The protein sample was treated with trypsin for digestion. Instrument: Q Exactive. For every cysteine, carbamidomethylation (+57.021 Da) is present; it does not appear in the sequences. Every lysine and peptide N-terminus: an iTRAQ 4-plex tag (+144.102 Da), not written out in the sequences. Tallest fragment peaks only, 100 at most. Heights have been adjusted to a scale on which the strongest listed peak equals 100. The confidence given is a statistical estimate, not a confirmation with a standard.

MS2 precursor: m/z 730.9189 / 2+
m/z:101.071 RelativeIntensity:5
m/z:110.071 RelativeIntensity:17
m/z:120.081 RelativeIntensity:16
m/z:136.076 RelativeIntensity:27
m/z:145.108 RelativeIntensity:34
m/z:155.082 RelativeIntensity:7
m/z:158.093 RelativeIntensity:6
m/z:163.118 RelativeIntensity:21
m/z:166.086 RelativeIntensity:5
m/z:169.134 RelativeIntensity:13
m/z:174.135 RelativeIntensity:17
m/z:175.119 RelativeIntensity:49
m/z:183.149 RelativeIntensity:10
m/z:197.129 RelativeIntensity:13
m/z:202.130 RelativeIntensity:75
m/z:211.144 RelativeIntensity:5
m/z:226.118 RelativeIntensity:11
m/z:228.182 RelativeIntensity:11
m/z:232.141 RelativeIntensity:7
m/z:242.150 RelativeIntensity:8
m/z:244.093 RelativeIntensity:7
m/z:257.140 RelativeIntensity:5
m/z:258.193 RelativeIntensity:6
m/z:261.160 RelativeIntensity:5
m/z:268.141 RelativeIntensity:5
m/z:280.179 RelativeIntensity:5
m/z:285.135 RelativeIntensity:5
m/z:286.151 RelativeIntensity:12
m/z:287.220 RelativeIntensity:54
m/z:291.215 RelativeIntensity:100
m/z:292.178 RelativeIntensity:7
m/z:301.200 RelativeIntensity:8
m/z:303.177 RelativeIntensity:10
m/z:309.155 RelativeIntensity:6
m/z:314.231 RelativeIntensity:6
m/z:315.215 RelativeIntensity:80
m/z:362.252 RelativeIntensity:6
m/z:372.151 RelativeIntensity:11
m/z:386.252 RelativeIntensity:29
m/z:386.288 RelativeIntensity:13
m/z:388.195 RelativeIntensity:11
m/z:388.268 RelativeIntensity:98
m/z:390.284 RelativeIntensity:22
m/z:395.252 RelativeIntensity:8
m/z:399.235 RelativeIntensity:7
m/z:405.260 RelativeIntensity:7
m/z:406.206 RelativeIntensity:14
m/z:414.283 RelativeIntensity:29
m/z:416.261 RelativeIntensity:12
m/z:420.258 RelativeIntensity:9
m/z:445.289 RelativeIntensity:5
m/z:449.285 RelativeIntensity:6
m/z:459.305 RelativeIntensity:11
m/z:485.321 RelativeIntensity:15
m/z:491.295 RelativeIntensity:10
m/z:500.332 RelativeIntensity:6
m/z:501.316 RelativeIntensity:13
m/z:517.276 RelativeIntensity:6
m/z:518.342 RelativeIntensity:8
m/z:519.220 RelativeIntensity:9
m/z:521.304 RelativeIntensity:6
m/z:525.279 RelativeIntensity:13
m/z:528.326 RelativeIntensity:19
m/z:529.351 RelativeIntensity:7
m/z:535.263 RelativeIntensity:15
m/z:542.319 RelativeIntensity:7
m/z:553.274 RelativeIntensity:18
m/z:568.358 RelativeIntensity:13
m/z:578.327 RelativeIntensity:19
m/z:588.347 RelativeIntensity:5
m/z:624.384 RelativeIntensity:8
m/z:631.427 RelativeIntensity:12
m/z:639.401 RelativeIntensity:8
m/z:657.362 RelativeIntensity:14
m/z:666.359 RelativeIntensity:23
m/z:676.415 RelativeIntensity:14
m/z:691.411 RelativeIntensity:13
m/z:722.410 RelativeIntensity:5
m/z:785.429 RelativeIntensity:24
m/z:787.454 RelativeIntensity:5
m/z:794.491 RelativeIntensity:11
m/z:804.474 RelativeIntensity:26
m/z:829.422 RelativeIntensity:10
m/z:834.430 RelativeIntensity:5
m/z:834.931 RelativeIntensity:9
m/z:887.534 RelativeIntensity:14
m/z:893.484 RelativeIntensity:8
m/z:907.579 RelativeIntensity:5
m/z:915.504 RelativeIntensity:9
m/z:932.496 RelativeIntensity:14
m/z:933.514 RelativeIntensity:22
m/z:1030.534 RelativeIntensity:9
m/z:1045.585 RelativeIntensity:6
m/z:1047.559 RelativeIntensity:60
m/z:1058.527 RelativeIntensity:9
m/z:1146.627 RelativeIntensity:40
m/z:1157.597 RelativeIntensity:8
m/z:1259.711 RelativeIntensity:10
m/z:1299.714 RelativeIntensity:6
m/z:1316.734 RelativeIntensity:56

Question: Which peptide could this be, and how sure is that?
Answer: {"GIVNEQFLLQR": 0.99}

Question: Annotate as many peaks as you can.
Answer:
mz,ion
315.22,b2
202.13,b1
1047.56,y8
287.22,a2
175.12,y1
1146.63,y9
145.11,cleaved tag
414.28,b3
804.47,y6
785.43,b6
933.51,y7
528.33,b4
174.14,a1
120.08,imm(F)
932.50,b7
676.42,y5
386.29,a3
416.26,y3
286.15,y2-NH3
372.15,internal NEQ
303.18,y2
1259.71,y10
1030.53,y8-NH3
519.22,internal NEQF
915.50,y7-H2O
242.15,internal LQ
529.35,y4
399.24,y3-NH3
244.09,internal NE
1045.59,b8
500.33,a4
158.09,y1-NH3
101.07,imm(Q)
261.16,internal FL
722.41,precursor-NH3 2+
787.45,y6-NH3

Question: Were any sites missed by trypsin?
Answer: Missed cleavages: none.

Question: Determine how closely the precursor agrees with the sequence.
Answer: The calculated m/z equals 730.9207; accordingly, the error equals -2.5 ppm.

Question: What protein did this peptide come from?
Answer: Very long-chain specific acyl-CoA dehydrogenase, mitochondrial (Acadvl, P50544), residues 558 to 568.